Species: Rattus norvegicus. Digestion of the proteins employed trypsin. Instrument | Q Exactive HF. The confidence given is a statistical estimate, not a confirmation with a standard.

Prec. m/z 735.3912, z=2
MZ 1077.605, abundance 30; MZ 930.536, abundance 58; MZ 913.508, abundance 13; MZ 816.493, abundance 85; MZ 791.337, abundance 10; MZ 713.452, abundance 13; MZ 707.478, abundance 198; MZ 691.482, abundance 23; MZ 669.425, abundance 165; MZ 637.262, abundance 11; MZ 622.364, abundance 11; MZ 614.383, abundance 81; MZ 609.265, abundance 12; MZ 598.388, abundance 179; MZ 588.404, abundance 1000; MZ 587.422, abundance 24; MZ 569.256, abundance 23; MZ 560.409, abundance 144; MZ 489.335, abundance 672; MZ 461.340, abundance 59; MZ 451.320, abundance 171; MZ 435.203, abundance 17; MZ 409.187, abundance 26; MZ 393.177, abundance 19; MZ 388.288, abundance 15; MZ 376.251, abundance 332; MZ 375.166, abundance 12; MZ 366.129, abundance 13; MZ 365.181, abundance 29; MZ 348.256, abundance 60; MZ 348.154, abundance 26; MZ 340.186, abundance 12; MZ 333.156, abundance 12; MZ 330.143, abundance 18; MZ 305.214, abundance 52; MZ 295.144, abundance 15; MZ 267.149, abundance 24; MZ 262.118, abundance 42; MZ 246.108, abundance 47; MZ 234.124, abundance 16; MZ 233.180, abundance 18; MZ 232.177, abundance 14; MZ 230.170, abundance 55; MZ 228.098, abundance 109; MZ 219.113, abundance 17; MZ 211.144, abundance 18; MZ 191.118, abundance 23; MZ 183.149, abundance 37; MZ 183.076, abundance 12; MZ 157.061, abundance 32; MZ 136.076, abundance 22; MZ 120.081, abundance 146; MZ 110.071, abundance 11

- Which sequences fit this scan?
  SSAFFNFAFK(tmtpro)
Reliability: 99%
Alternative assignments: n/a

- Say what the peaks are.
  451.32,y1
598.39,y2
669.43,y3
816.49,y4
930.54,y5
1077.61,y6
246.11,b3
393.18,b4
913.51,y5-17
157.06,b2-18
228.10,b3-18
375.17,b4-18
637.26,b6-17
365.18,a4
333.16,int(NFA)
409.19,int(FFN)
120.08,imm F
305.21,cleaved tag

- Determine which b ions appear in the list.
  b3 and b4.

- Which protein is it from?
  Mast/stem cell growth factor receptor (Kit, Q63116), residues 502 to 511.